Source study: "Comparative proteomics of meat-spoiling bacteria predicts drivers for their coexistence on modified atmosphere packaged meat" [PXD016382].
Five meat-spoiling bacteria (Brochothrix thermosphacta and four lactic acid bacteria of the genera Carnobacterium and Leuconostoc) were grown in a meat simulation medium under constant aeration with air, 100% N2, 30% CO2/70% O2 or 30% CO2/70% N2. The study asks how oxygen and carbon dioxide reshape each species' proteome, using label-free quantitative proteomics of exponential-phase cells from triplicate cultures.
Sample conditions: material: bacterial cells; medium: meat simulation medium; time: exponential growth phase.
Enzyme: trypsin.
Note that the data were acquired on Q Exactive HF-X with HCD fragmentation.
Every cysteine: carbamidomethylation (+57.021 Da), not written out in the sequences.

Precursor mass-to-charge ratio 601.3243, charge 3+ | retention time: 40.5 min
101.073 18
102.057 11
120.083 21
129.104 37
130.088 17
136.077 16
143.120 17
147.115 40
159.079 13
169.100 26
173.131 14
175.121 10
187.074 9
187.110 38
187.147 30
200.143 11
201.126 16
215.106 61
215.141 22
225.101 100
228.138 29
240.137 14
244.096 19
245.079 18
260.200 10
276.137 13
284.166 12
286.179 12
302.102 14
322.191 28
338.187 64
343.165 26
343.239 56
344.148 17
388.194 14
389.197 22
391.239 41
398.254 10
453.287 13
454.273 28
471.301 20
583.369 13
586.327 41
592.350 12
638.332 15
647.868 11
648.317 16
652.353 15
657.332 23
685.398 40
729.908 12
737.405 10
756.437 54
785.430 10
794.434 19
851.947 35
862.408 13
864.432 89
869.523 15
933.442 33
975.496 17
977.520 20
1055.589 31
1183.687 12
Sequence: VDEFQKGEIAVDQPVK, 99%
Calculated monoisotopic mass: 1800.9258 Da
Mass error: +14.0 ppm
Explained intensity: 48%
Backbone bonds with an ion: 12 of 15
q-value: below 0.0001
Observed mass: 1800.951 Da
What each peak is: y1 +K = 147.115 | y3 +PV = 343.239 | y4 +Q = 471.301 | y5 +D = 586.327 | y6 +V = 685.398 | y7 +A = 756.437 | y8 +I = 869.523 | y10 +GE = 1055.589 | y11 +K = 1183.687 | y11²⁺ = 592.350 | y13²⁺ +FQ = 729.908 | y14²⁺ +E = 794.434 | y15²⁺ +D = 851.947 | b2 +VD = 215.106 | b3 +E = 344.148 | b8 = 933.442 | y1-H2O = 129.104 | y1-NH3 = 130.088 | y4-H2O = 453.287 | y4-NH3 = 454.273 | y12-NH3²⁺ = 647.868 | y14-H2O²⁺ = 785.430 | b12-H2O²⁺ = 657.332 | a2 = 187.110 | internal VDQ = 343.165 | Imm-Q = 101.073 | Imm-E = 102.057 | Imm-F = 120.083